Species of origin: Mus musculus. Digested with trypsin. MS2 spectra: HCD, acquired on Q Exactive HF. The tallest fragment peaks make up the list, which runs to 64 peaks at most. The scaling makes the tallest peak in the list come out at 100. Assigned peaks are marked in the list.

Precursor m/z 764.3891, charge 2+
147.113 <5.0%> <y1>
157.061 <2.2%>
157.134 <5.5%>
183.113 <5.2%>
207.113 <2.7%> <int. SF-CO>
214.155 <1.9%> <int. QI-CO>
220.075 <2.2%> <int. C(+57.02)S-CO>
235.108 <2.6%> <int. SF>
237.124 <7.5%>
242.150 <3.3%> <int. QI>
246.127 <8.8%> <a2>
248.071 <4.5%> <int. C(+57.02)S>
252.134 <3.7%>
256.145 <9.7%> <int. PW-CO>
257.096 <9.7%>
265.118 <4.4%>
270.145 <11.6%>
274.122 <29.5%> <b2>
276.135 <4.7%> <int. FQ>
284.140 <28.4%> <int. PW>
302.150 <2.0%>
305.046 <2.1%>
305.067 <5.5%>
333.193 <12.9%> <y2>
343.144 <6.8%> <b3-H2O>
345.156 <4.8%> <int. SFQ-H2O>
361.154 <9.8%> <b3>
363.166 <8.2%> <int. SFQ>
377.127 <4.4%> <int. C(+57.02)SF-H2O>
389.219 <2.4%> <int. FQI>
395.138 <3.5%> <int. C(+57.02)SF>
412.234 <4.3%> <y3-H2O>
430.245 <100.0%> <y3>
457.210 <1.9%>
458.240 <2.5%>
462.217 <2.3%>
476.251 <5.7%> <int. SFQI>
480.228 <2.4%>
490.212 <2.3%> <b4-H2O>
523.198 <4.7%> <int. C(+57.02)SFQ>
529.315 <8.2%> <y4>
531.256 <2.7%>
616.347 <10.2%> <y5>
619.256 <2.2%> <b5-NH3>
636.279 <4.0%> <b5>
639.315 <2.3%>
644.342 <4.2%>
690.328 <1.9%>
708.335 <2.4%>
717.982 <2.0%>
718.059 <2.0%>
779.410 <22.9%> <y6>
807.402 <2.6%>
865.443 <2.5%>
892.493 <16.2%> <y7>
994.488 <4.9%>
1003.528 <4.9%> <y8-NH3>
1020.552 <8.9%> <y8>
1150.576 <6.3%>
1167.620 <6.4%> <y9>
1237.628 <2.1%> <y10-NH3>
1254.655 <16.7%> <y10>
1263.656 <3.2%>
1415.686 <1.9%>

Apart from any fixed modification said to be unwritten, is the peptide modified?
Yes, it carries carbamidomethylation on C2.

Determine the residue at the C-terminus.
Lysine (K)

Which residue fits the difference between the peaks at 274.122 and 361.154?
It works out to 87.032, which fits serine (S) (residue mass 87.032).

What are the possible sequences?
LC(+57.02)SFQIYSVPWK
Confidence: 99%
Alternative assignments: -

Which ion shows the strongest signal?
m/z 430.245 is due to y3, that is, the last 3 residues (PWK), charge 1+.

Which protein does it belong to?
Cystatin-C (Cst3, P21460), residues 116 to 127.

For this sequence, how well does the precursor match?
Theoretical m/z = 764.3869, thus error = +2.9 ppm.

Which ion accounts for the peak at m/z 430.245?
The peak at m/z 430.245 comes from y3, that is, the last 3 residues (PWK), charge 1+.